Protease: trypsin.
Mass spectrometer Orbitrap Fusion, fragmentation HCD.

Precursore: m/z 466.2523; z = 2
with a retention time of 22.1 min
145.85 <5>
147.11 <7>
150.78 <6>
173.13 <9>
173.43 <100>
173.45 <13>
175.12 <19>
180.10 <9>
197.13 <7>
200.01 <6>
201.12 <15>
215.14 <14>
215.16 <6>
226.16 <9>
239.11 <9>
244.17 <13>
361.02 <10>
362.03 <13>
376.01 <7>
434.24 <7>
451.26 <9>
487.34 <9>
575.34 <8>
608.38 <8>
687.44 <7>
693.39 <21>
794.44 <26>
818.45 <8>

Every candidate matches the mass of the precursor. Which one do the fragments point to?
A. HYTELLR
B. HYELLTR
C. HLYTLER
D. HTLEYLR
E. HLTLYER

Option D. Tally of matched b and y ions: 2 for A, 2 for B, 2 for C, 5 for D and 2 for E.

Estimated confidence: good, 95%
What each peak is: 794.44 y6; 693.39 y5; 175.12 y1; 239.11 b2; 451.26 y3; 434.24 y3-NH3